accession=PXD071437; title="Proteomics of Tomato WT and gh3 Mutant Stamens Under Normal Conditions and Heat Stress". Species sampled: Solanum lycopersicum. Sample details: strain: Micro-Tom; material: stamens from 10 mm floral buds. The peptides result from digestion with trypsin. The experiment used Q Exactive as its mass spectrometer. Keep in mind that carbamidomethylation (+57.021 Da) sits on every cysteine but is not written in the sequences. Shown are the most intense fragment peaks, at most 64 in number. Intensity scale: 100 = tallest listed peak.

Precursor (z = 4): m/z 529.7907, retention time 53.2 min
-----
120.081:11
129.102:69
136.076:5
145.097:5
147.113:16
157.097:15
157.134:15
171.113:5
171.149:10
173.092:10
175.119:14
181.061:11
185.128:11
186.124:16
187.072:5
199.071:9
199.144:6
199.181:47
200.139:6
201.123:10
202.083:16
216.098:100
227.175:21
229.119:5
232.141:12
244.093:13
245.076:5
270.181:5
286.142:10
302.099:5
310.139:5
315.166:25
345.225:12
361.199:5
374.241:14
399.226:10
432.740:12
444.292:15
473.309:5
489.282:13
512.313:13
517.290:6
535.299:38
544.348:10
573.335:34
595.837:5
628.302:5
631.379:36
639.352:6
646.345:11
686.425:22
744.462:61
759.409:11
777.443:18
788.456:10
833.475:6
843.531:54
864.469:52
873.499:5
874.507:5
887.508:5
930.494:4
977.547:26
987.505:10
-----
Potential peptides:
#1 IIGVEPTESNVLSGGKPGPHK	90%
Modifications: none
Error: +0.6 ppm
Cleavages seen: 9 of 20
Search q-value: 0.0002
Peak assignments: y1-H2O (129.102), y1 (147.113), a2 (199.181), SGG internal (202.083), b2 (227.175), IGV internal (270.181), GVE internal (286.142), LSGG internal (315.166), IGVE internal (399.226), y9^2 (432.740), y10^2 (489.282), b5 (512.313), y5 (535.299), y12^2 (595.837), y13^2 (639.352), y8 (777.443), y9 (864.469), y10 (977.547)